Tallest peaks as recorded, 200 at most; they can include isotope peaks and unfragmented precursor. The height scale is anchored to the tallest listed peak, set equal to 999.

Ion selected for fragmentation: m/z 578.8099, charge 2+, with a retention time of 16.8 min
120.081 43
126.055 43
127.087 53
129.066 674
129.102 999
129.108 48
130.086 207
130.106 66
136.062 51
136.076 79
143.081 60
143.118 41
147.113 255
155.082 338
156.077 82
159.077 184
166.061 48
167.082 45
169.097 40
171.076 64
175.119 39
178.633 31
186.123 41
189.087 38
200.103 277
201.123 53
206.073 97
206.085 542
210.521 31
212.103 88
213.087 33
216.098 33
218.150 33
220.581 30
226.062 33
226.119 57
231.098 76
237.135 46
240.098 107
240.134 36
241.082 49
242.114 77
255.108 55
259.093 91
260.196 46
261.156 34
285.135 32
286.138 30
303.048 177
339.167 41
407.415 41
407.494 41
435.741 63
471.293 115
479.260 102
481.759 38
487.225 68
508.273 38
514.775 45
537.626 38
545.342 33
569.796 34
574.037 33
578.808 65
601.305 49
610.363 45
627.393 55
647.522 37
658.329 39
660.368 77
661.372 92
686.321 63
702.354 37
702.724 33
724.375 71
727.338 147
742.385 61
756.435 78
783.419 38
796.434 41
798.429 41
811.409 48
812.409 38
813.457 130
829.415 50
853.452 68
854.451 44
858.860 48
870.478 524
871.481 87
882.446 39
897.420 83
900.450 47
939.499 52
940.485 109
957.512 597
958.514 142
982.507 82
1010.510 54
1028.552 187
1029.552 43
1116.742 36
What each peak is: 129.066 [b_2] | 129.102 [y_1-18] | 130.086 [y_1-17] | 130.106 [y_1-18+i] | 143.081 [internal-AA] | 147.113 [y_1] | 159.077 [internal-AS] | 200.103 [b_3] | 212.103 [internal-PN] | 216.098 [internal-ASG] | 260.196 [y_2] | 435.741 [y_8^2] | 471.293 [y_4] | 479.260 [y_9^2] | 514.775 [y_10^2] | 569.796 [precursor-18^2] | 578.808 [precursor^2] | 610.363 [y_5-17] | 627.393 [y_5] | 658.329 [a_8] | 686.321 [b_8] | 756.435 [y_6] | 796.434 [y_7-17] | 813.457 [y_7] | 853.452 [y_8-17] | 854.451 [y_8-17+i] | 870.478 [y_8] | 871.481 [y_8+i] | 897.420 [b_10] | 939.499 [y_9-18] | 940.485 [y_9-17] | 957.512 [y_9] | 958.514 [y_9+i] | 982.507 [a_11] | 1010.510 [b_11] | 1028.552 [y_10] | 1029.552 [y_10+i]
Possible identities:
- GAASGGERPNLK - 99%
Mods: none | Cleavages seen: 9 of 11 | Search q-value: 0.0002 | Observed mass: 1155.605 Da | Termini: one end was not made by the enzyme | Order not shown by the fragments: G1-A2, P9-N10

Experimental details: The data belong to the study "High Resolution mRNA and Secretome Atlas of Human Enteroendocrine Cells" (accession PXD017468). The sample was obtained from Homo sapiens. Conditions of this sample: material: organoid conditioned medium; treatment: forskolin; dose: 10 µM; time: 24 h secretion after 5 days differentiation; extract: 10 kDa filtrate, endogenous peptides. Digestion protease: trypsin. Precursors were fragmented using HCD; instrument: Q Exactive HF.